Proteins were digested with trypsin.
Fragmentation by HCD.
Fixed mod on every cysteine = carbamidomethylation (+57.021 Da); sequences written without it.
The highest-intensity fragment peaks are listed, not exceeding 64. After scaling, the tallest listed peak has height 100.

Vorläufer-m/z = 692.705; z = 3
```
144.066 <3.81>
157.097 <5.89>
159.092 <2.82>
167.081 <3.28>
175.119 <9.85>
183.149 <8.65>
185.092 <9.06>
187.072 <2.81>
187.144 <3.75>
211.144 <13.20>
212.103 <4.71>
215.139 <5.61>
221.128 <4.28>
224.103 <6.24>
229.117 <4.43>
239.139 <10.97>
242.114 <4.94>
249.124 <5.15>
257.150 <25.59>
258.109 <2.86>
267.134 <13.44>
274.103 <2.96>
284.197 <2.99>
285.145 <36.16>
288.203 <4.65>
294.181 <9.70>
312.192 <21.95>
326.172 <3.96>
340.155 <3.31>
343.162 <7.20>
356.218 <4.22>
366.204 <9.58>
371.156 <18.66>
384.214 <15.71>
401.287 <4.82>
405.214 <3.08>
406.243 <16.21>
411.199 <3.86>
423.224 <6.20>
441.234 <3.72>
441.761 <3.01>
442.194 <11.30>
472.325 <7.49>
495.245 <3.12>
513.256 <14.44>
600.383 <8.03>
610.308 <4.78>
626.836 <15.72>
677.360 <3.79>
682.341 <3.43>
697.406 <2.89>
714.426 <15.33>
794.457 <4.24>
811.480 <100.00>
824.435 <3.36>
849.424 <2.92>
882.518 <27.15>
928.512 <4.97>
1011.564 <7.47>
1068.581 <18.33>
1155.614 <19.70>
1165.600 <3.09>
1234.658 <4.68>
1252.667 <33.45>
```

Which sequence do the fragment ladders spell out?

From precursor m/z 692.705 and charge 3+, the neutral mass comes to 2075.093 Da.

y series, C-terminal residue first, counted from water plus a proton (19.018):
y1 175.119: +156.101 = R
y2 288.203: +113.084 = L/I
y3 401.287: +113.084 = L/I
y4 472.325: +71.038 = A
y5 600.383: +128.058 = Q
y6 714.426: +114.043 = N
y7 811.480: +97.054 = P
y8 882.518: +71.038 = A
y9 1011.564: +129.046 = E
y10 1068.581: +57.017 = G
y11 1155.614: +87.033 = S
y12 1252.667: +97.053 = P
Difference between MH+ and the last y ion: 823.43 = unidentified residues

b series | from N-terminus | start H+ (1.007):
b2 285.145: +284.138 = maybe F + H; order not shown
b3 384.214: +99.069 = V
b4 513.256: +129.042 = E
b5 610.308: +97.052 = P
b7 824.435: +214.127 = maybe L/I + T; order not shown

Reading, N- to C-terminus: <gap 284.138>VEP<gap 214.127>PSGEAPNQALLR (unresolved stretches are given as masses). L = Leu or Ile.

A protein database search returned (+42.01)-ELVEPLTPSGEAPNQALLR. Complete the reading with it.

284.138 Da is (+42.01)-EL, whose residues add up to 284.137.
214.127 Da is LT, whose residues add up to 214.132.
The peptide's calculated mass is 2075.090 Da.

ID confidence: 99%
Annotated peaks: 175.119 y1 +R; 288.203 y2 +L; 401.287 y3 +L; 472.325 y4 +A; 600.383 y5 +Q; 714.426 y6 +N; 811.480 y7 +P; 406.243 y7(2+); 882.518 y8 +A; 441.761 y8(2+); 1011.564 y9 +E; 1068.581 y10 +G; 1155.614 y11 +S; 1252.667 y12 +P; 626.836 y12(2+); 677.360 y13(2+) +T; 285.145 b2 +(+42.01)-EL; 384.214 b3 +V; 513.256 b4 +E; 610.308 b5 +P; 824.435 b7 +LT; 697.406 y6-NH3; 794.457 y7-NH3; 1234.658 y12-H2O; 267.134 b2-H2O; 366.204 b3-H2O; 495.245 b4-H2O; 144.066 a1; 257.150 a2; 356.218 a3; 157.097 int. PS-CO; 167.081 int. PS-H2O; 183.149 int. PL-CO; 185.092 int. PS; 187.072 int. GE; 187.144 int. LT-CO; 211.144 int. PL; 212.103 int. PN; 215.139 int. LT; 224.103 int. PSG-H2O; 229.117 int. VE; 242.114 int. PSG; 258.109 int. GEA; 274.103 int. SGE; 294.181 int. PLT-H2O; 312.192 int. PLT; 326.172 int. VEP; 343.162 int. TPSG; 371.156 int. PSGE; 411.199 int. APNQ; 441.234 int. EPLT; 442.194 int. PSGEA